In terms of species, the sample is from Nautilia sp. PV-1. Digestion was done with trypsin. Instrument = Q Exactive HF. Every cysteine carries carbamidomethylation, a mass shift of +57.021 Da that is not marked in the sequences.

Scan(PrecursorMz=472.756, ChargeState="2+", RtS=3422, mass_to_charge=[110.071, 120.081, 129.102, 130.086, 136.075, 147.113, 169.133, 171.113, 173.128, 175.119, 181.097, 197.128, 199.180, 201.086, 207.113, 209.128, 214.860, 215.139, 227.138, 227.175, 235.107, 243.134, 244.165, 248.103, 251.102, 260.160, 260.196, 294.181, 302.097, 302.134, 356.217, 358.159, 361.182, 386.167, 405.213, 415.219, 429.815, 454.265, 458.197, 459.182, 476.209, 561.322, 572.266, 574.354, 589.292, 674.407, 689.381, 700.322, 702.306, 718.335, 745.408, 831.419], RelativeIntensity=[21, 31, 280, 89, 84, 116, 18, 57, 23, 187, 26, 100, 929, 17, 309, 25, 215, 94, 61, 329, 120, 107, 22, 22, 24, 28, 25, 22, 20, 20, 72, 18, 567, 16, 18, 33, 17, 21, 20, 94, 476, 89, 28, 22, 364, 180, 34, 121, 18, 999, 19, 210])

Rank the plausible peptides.
IIEIN[Deamidated]GER (prob. 0.99)

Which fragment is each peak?
175.119 (y1) | 199.180 (a2) | 215.139 (int. IE-CO) | 227.175 (b2) | 243.134 (int. IE) | 302.097 (int. N[Deamidated]GE) | 356.217 (b3) | 358.159 (int. EIN[Deamidated]) | 361.182 (y3) | 458.197 (y4-H2O) | 459.182 (y4-NH3) | 476.209 (y4) | 572.266 (y5-NH3) | 589.292 (y5) | 700.322 (y6-H2O) | 718.335 (y6) | 831.419 (y7)

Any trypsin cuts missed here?
No.

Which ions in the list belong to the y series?
y1, y3, y4, y5, y6 and y7.